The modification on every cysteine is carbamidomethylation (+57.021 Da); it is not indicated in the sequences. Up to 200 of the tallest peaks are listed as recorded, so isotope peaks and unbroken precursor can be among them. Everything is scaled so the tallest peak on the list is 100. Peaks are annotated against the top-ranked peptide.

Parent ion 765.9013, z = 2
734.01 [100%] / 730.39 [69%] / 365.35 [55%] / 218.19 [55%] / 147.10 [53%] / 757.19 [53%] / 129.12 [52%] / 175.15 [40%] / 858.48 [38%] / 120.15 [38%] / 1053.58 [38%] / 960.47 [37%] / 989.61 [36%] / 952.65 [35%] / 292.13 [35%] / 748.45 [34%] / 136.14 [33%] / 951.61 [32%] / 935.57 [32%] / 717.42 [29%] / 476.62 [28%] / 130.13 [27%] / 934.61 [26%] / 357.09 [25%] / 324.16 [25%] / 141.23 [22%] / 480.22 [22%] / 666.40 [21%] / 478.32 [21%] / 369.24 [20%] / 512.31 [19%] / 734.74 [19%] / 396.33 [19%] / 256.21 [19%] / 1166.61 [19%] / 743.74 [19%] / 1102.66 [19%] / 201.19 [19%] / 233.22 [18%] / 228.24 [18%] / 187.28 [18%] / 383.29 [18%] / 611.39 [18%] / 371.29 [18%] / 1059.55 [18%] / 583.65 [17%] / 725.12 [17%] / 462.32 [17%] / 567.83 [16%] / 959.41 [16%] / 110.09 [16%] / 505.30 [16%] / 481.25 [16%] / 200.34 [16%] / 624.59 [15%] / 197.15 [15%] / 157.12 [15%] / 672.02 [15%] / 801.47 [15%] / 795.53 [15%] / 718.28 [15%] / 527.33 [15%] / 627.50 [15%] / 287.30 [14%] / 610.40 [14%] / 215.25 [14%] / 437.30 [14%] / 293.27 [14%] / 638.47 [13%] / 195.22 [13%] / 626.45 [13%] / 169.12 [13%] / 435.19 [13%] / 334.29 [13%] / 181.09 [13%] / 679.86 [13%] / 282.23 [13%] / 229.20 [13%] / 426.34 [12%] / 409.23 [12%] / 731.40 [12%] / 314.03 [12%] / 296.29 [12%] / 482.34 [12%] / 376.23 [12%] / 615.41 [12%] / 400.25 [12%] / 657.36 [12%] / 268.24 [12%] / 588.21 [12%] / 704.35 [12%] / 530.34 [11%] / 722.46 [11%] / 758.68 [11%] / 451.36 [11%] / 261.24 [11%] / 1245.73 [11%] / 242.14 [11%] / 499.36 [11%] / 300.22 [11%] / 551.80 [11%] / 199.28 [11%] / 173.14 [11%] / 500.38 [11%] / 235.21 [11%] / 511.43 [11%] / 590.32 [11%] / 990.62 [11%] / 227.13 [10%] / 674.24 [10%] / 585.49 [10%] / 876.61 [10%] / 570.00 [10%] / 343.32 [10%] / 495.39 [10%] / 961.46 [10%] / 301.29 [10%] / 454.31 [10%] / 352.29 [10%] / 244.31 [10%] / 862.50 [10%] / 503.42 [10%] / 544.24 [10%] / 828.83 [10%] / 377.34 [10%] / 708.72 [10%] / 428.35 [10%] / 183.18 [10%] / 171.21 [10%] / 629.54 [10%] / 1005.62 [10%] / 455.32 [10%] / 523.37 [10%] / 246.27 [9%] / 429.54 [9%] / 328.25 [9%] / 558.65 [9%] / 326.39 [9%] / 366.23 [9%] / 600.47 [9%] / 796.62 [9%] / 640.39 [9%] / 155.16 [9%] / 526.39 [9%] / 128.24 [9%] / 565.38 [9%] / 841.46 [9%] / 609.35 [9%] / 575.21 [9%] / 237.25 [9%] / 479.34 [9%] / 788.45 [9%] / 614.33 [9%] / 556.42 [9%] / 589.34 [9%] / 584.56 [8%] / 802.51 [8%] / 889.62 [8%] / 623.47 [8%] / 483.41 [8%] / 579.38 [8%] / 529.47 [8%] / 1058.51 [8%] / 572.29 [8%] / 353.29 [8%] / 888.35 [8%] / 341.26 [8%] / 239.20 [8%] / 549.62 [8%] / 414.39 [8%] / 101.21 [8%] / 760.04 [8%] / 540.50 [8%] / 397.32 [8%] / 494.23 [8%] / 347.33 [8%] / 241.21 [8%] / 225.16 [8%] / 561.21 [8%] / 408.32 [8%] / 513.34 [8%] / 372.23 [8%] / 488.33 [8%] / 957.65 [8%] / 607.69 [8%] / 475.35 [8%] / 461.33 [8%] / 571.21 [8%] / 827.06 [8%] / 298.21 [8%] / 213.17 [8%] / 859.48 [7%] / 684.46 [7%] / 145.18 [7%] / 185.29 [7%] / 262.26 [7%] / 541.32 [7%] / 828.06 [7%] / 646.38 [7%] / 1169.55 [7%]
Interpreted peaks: F immonium (120.15) | a1 (129.12) | y1 (147.10) | y2-17 (201.19) | y2 (218.19) | a2 (228.24) | b2-17 (239.20) | b2 (256.21) | y3-18 (347.33) | b3 (353.29) | y3 (365.35) | y3 13C (366.23) | a4 (454.31) | y4-17 (461.33) | y4 (478.32) | y4 13C (479.34) | b4 (482.34) | b5-18 (565.38) | y6 (704.35) | b6 (730.39) | b6 13C (731.40) | parent-18^2 (757.19) | y7 (801.47) | y7 13C (802.51) | b9 (1053.58) | b10 (1166.61)
Peptide candidates:
* RVPETM[+15.9949]PPEIFAK	near certain
Modified residues: oxidation on M6
Matched intensity: 21%
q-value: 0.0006

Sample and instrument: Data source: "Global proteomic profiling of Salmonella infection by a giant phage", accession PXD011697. The sample: organism: Salmonella enterica serovar Typhimurium; material: cells; medium: M9CA medium with glucose. The digesting enzyme was trypsin. Analysis was carried out on Orbitrap Fusion Lumos. Low-resolution MS/MS; allow 0.5 m/z on fragment masses.